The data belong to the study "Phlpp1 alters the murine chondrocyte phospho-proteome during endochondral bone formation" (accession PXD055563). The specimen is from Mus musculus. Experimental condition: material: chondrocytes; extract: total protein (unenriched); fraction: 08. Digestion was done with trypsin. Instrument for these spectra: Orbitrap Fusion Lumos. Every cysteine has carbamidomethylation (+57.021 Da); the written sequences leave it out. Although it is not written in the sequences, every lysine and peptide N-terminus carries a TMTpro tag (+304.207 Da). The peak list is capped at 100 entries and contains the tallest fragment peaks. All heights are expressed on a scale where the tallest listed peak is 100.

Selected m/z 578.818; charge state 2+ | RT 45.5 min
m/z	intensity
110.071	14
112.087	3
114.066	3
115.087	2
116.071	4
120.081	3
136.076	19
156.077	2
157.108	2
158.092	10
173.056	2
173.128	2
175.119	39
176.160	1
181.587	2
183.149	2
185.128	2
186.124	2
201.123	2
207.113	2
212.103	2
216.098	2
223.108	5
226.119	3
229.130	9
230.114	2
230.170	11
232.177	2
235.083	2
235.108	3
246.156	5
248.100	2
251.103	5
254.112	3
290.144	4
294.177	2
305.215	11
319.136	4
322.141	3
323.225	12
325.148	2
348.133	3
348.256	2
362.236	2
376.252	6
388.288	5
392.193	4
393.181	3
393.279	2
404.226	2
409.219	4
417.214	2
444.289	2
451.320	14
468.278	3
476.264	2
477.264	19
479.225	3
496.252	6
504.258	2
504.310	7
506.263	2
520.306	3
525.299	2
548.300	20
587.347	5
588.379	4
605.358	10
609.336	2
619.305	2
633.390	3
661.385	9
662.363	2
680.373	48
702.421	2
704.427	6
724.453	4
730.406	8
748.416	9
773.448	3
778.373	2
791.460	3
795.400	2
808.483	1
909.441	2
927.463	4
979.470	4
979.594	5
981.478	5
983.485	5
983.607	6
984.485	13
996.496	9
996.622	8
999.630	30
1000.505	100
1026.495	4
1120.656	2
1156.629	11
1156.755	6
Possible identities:
  GDAISYAR (99%)
Monoisotopic mass: 1155.6209 Da | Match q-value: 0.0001 | Protein match: Calcium channel flower homolog (Cacfd1, Q8BG21) | Protein positions: 143-150 | Observed mass: 1155.621 Da | Order not fixed by the main ion series: none
Explained peaks: 175.119 (y1), 246.156 (y2), 409.219 (y3), 496.252 (y4), 609.336 (y5), 680.373 (y6), 795.400 (y7), 362.236 (b1), 477.264 (b2), 548.300 (b3), 661.385 (b4), 748.416 (b5), 157.108 (y1-H2O), 158.092 (y1-NH3), 229.130 (y2-NH3), 392.193 (y3-NH3), 479.225 (y4-NH3), 662.363 (y6-H2O), 778.373 (y7-NH3), 730.406 (b5-H2O), 520.306 (a3), 633.390 (a4), 1156.629 (precursor), 322.141 (int. SYA), 112.087 (imm. R-NH3), 136.076 (imm. Y), 305.215 (intact tag)
Likely co-fragmented peptide: AQTVSQINHK, 3+, precursor 578.68. Ions: 451.320 (y1), 504.310 (b2), 588.379 (y2), 605.358 (b3), 702.421 (y3), 704.427 (b4), 791.460 (b5)